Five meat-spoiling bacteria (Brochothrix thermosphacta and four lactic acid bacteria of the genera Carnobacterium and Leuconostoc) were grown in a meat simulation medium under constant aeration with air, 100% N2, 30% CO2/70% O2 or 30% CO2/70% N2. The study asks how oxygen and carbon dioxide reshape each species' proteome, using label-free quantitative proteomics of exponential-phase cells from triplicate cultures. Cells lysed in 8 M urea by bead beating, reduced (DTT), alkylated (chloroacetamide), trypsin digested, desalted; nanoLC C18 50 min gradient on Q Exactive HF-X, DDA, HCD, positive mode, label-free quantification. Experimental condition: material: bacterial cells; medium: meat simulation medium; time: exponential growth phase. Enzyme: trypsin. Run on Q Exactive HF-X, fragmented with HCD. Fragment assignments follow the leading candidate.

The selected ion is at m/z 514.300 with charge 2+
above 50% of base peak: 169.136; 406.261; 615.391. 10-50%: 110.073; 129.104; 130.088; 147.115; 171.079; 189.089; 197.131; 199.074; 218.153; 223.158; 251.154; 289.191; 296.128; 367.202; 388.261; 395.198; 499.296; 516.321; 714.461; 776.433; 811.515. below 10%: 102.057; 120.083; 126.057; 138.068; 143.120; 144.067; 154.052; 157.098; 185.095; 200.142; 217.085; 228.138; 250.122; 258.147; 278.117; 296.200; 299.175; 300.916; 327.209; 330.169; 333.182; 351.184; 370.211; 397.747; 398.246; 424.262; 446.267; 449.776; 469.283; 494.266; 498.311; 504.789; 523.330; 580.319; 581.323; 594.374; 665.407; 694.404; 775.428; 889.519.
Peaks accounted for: y1 +K at 147.115, y2 +A at 218.153, y3 +A at 289.191, y4 +V at 388.261, y5 +Q at 516.321, y6 +V at 615.391, y7 +V at 714.461, y8 +P at 811.515, y8++ at 406.261, y9++ +S at 449.776, b2 +ES at 217.085, y1-H2O at 129.104, y1-NH3 at 130.088, y2-H2O at 200.142, y5-NH3 at 499.296, y8-NH3++ at 397.747, b2-H2O at 199.074, b3-H2O at 296.128, b4-H2O at 395.198, b5-H2O at 494.266, a1 at 102.057, a2 at 189.089, internal SP-CO at 157.098, internal PV-CO at 169.136, internal SP at 185.095, internal PV at 197.131, internal VQ at 228.138, internal PVV at 296.200, internal QVA at 299.175, internal VVQ at 327.209, internal QVAA at 370.211, internal VQVA at 398.246, internal PVVQ at 424.262, internal PVVQV at 523.330
Peptide call: ESPVVQVAAK
Est. probability: 0.99
Could also be: -
PTMs: none
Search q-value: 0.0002
Protein: Peptidase M20 dimerisation domain-containing protein (CKN69_12570, A0A2R8A1I9)
Protein positions: 295-304
Organism: Carnobacterium divergens
Measured neutral mass: 1026.585 Da
Looks chimeric with: HLTEVLGEK (2+, m/z 513.29): b2 at 251.154, y3 at 333.182, y4 at 446.267, b5 at 580.319, y7 at 775.428